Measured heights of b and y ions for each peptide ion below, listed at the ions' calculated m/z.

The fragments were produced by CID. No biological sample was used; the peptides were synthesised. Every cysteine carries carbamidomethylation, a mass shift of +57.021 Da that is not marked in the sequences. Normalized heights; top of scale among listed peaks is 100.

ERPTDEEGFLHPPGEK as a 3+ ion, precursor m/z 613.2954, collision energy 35
    192.106(1) b3^2
    264.145(1) y5^2
    276.155(1) y2
    286.151(5) b2
    300.143(1) b5^2
    332.674(14) y6^2
    333.177(14) y3
    364.664(1) b6^2
    383.204(1) b3
    389.216(6) y7^2
    429.185(2) b7^2
    430.230(11) y4
    457.696(5) b8^2
    462.751(5) y8^2
    484.251(6) b4
    491.261(26) y9^2
    527.282(100) y5
    531.230(13) b9^2
    555.783(29) y10^2
    587.772(8) b10^2
    599.278(17) b5
    620.304(2) y11^2
    656.302(46) b11^2
    664.341(26) y6
    677.817(1) y12^2
    704.828(5) b12^2
    728.321(12) b6
    728.341(12) y13^2
    753.355(32) b13^2
    776.868(19) y14^2
    777.425(26) y7
    781.865(7) b14^2
    846.387(35) b15^2
    854.918(3) y15^2
    857.364(12) b7
    914.385(15) b8
    924.494(3) y8
    981.515(5) y9
    1061.453(16) b9
    1110.558(1) y10
    1174.537(25) b10
    1311.596(6) b11
    1408.649(1) b12
    1455.675(1) y13

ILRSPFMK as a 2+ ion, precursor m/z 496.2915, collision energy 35
    147.113(10) y1
    227.175(27) b2
    235.658(1) b4^2
    278.153(17) y2
    284.184(2) b5^2
    305.157(1) y5^2
    357.719(4) b6^2
    383.207(28) y6^2
    383.277(28) b3
    423.239(4) b7^2
    425.222(3) y3
    439.749(21) y7^2
    470.309(8) b4
    522.274(4) y4
    567.361(2) b5
    609.307(7) y5
    714.430(66) b6
    765.408(58) y6
    845.470(100) b7
    878.492(6) y7

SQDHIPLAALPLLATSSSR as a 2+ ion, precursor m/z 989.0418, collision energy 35
    331.125(1) b3
    349.183(1) y3
    436.215(1) y4
    466.264(1) y9^2
    467.243(1) b9^2
    468.184(8) b4
    537.263(1) y5
    558.325(1) y11^2
    572.311(1) b11^2
    581.268(31) b5
    608.300(2) y6
    650.385(1) y13^2
    678.321(1) b6
    685.396(1) b13^2
    721.384(1) y7
    755.454(1) y15^2
    771.438(1) b15^2
    791.405(2) b7
    823.983(3) y16^2
    834.468(1) y8
    858.470(2) b17^2
    862.442(4) b8
    881.497(1) y17^2
    931.521(15) y9
    933.479(5) b9
    945.526(2) y18^2
    1044.605(4) y10
    1046.563(7) b10
    1115.642(7) y11
    1143.616(1) b11
    1186.679(4) y12
    1256.700(1) b12
    1299.763(1) y13
    1369.784(1) b13
    1396.816(100) y14
    1440.821(1) b14
    1509.900(3) y15
    1541.869(1) b15
    1628.901(1) b16
    1646.959(1) y16
    1715.933(1) b17
    1761.986(1) y17
    1802.965(1) b18